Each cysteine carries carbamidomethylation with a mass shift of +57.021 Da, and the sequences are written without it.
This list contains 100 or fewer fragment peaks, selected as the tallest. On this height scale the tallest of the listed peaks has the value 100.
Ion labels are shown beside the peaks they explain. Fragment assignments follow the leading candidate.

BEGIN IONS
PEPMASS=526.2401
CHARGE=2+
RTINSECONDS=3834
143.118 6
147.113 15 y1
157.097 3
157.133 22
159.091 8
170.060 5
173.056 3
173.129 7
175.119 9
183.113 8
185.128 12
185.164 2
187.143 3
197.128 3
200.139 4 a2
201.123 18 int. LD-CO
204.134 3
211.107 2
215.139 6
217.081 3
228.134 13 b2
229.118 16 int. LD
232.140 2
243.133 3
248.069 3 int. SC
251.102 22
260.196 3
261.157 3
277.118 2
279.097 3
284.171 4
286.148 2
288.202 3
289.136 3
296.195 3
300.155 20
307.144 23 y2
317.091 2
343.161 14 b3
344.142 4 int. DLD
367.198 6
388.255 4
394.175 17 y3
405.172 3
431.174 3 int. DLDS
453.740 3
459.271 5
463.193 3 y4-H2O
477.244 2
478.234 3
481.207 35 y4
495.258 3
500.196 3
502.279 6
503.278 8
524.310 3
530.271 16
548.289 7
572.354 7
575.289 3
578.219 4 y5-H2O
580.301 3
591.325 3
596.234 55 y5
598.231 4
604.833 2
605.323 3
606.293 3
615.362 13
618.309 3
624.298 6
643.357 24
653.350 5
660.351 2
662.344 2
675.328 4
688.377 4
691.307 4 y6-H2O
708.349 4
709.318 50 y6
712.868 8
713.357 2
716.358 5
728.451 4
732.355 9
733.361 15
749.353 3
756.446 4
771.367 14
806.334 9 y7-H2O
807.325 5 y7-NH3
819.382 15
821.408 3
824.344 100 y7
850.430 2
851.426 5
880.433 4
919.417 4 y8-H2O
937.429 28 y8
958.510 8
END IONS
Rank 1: [Carbamyl]-ALDLDSSCK
Confidence: confident, 99%
Close rivals: none found
Modified residues: carbamylation on the N-terminus
Elemental formula: C41H70N12O18S
Precursor mass error: +0.4 ppm
Share of listed intensity explained: 49%
Bond coverage: 8 of 8
Species: Homo sapiens
Observed mass: 1050.466 Da
Order taken from the database: none

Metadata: Sample: Homo sapiens. Experimental condition: strain: NB4; material: cells; medium: RPMI-1640; method: label-free nanoLC-MS/MS, Q Exactive, Top10 HCD. Digestion was done with trypsin. The experiment used HCD for fragmentation.